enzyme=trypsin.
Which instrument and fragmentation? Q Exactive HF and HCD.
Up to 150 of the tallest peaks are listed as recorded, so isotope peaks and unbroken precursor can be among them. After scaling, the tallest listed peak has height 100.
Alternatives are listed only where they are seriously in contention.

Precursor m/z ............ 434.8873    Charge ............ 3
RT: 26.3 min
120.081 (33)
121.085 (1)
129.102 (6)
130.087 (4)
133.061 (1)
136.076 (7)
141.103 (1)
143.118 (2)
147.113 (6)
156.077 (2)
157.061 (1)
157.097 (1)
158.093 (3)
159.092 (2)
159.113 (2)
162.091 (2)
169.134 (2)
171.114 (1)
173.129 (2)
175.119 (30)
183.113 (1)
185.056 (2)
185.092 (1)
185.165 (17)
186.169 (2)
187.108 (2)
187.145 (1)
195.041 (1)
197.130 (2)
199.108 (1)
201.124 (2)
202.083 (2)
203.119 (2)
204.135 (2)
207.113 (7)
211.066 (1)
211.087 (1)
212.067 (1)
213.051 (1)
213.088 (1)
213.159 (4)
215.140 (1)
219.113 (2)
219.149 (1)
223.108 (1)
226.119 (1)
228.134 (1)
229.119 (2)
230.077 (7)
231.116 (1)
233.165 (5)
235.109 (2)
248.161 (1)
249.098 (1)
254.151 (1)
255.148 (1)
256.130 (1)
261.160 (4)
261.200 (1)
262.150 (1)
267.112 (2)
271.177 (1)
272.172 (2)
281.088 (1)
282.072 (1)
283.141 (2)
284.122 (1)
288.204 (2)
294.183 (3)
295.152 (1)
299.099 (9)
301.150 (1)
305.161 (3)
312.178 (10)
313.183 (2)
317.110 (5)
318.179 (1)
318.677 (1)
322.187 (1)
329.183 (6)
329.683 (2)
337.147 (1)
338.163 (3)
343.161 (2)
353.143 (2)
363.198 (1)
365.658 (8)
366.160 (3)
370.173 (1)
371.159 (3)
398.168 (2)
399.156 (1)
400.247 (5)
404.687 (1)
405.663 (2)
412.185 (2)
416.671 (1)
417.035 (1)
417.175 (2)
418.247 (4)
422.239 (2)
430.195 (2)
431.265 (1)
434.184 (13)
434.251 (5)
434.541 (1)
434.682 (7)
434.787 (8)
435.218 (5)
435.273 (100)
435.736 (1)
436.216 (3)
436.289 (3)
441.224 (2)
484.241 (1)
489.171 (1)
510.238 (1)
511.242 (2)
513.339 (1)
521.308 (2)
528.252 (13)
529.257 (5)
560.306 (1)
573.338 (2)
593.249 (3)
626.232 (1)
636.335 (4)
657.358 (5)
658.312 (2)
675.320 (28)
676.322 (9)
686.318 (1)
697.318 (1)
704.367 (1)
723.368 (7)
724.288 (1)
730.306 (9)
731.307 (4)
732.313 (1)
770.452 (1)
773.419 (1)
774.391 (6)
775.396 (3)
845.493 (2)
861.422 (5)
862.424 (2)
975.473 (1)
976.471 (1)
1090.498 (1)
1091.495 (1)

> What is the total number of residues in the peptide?
It contains 11 residues.

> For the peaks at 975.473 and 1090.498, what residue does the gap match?
The two peaks differ by 115.025; this matches aspartate (D), residue mass 115.027.

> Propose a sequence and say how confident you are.
VLDNSVFSEHR, probability 99%

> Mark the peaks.
y1 175.119
y2 312.178
y3 441.224
y4 528.252
y5 675.320
y5^2 338.163
y6 774.391
y7 861.422
y8 975.473
y9 1090.498
b2 213.159
y1-17 158.093
y2-17 295.152
y4-18 510.238
a2 185.165
internal-SV-28 159.113
internal-SV 187.108
internal-LD-28 201.124
internal-NS 202.083
internal-FS-28 207.113
internal-LD 229.119
internal-DN 230.077
internal-FS 235.109
internal-NSV-18 283.141
internal-DNS-18 299.099
internal-NSV 301.150
internal-DNS 317.110
internal-LDN 343.161
internal-LDNS 430.195
immonium F 120.081
immonium F iso1 121.085
a2 iso1 186.169
y2 iso1 313.183
y4 iso1 529.257
y5 iso1 676.322
y6 iso1 775.396
y7 iso1 862.424
y8 iso1 976.471
y9 iso1 1091.495

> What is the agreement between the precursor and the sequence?
From the calculated m/z, 434.8861, an error of +2.8 ppm follows.

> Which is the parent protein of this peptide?
Clathrin heavy chain 2 (CLTCL1, P53675), residues 1012 to 1022 (shared; other genes: 1).

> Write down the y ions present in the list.
y1, y2, y3, y4, y5, y6, y7, y8 and y9.